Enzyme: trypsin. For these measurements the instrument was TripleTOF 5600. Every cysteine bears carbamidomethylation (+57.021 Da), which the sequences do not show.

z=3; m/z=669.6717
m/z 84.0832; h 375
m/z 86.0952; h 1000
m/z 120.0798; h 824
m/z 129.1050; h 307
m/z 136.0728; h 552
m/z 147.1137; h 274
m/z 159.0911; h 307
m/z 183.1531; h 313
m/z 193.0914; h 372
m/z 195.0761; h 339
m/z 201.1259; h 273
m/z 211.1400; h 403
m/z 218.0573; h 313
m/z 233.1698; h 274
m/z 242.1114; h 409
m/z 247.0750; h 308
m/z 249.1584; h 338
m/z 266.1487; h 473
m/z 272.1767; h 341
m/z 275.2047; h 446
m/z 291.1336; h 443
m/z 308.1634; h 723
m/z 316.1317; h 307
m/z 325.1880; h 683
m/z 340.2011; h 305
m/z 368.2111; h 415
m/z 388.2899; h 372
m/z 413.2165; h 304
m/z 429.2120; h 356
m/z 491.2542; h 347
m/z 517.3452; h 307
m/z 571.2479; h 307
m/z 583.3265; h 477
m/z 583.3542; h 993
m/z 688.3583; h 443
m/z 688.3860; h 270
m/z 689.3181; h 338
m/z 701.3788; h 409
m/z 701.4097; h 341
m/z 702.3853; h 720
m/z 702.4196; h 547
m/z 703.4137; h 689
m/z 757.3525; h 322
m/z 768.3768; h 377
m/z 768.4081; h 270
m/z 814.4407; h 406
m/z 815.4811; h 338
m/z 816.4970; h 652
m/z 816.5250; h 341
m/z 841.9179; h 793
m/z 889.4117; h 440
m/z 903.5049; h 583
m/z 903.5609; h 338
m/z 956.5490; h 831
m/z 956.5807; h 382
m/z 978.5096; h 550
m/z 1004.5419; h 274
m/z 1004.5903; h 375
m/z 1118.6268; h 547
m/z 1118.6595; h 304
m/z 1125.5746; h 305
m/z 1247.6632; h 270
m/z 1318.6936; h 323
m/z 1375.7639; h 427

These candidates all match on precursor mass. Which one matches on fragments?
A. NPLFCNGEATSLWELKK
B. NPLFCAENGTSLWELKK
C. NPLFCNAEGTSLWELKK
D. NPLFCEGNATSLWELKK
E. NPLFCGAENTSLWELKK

Candidate E. Looking at matched b and y ions, we get 10 for A, 10 for B, 10 for C, 10 for D and 14 for E.

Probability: 0.99
Interpreted peaks:
86.0952 immonium L/I
120.0798 immonium F
147.1137 y1
159.0911 immonium W
195.0761 b2-NH3
275.2047 y2
308.1634 b3-NH3
325.1880 b3
388.2899 y3
429.2120 int(LWE)
688.3583 y12^2
689.3181 b6
703.4137 y5
768.3768 y13^2
816.4970 y6
841.9179 y14^2
1004.5903 y8
1118.6268 y9
1247.6632 y10
1318.6936 y11